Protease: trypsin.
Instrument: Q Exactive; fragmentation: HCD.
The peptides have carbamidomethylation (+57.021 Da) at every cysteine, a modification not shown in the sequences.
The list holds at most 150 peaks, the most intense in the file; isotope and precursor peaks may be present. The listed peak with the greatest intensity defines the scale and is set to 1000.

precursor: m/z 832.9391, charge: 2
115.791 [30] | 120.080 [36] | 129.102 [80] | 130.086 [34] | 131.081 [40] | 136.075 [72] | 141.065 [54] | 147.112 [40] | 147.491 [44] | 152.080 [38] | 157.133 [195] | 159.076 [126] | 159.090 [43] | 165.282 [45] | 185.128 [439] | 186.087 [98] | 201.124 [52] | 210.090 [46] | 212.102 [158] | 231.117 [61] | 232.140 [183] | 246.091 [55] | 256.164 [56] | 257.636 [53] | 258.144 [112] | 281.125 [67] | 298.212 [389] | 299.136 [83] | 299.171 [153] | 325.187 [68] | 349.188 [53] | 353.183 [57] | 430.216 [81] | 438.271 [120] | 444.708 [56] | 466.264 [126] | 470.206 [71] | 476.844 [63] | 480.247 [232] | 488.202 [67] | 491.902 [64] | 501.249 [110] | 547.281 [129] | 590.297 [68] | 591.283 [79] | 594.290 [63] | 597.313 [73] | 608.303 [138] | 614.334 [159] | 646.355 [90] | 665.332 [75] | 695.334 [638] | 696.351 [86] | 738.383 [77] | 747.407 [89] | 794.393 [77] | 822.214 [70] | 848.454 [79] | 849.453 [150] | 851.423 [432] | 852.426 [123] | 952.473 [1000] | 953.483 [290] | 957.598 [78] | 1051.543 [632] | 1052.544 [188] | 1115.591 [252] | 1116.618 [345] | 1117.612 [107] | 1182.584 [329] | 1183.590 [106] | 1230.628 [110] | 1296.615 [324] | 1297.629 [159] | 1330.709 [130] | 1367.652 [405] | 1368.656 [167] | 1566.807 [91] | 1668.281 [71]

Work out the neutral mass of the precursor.
It is 1663.864 Da, since (m/z − 1.00728) × 2 gives that value.

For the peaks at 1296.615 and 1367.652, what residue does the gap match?
Gap 71.037: alanine (A), residue mass 71.037.

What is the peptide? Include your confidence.
1. ALIANMVTGVSQGFEK: 0.99

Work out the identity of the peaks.
147.112 = y1+, 480.247 = y4+, 608.303 = y5+, 695.334 = y6+, 794.393 = y7+, 851.423 = y8+, 952.473 = y9+, 1051.543 = y10+, 1182.584 = y11+, 1296.615 = y12+, 1367.652 = y13+, 185.128 = b2+, 298.212 = b3+, 614.334 = b6+, 129.102 = y1-H2O+, 130.086 = y1-NH3+, 258.144 = y2-H2O+, 590.297 = y5-H2O+, 591.283 = y5-NH3+, 466.264 = b5-NH3+, 597.313 = b6-NH3+, 157.133 = a2+, 131.081 = TG-CO internal, 141.065 = TG-H2O internal, 159.076 = TG internal, 186.087 = AN internal, 201.124 = VT internal, 231.117 = MV internal, 246.091 = NM internal, 299.171 = IAN internal, 120.080 = imm(F), 852.426 = y8+ M+1, 953.483 = y9+ M+1, 1052.544 = y10+ M+1, 1183.590 = y11+ M+1, 1297.629 = y12+ M+1, 1368.656 = y13+ M+1

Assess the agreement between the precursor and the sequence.
Error +2.0 ppm vs. calculated m/z 832.9374.

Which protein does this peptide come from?
Large ribosomal subunit protein uL6 (rplF, E6MHL1, Pseudoramibacter alactolyticus), residues 70 to 85.